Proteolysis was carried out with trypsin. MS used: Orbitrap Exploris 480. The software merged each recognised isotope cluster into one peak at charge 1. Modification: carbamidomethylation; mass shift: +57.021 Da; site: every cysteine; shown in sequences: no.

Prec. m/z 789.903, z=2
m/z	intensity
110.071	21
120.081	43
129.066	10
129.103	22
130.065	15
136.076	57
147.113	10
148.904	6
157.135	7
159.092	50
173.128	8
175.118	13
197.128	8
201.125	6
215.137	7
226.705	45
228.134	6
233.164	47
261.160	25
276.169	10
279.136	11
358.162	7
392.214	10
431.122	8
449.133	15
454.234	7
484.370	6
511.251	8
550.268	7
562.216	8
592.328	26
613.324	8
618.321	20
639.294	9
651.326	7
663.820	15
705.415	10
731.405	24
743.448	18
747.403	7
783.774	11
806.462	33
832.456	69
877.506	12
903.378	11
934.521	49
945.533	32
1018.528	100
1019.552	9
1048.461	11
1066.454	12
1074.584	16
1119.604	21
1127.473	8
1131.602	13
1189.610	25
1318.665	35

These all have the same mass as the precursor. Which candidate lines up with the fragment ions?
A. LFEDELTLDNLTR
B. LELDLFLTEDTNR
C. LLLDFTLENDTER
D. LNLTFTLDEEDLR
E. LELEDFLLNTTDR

A, which is LFEDELTLDNLTR. Matching b and y ions: 10 for A, 5 for B, 2 for C, 2 for D and 2 for E.

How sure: high
Annotation: 175.118 -> y1+; 276.169 -> y2+; 618.321 -> y5+; 731.405 -> y6+; 832.456 -> y7+; 945.533 -> y8+; 1074.584 -> y9+; 1189.610 -> y10+; 1318.665 -> y11+; 261.160 -> b2+; 651.326 -> y11-NH3++; 233.164 -> a2+; 358.162 -> internal-DEL; 120.081 -> imm. F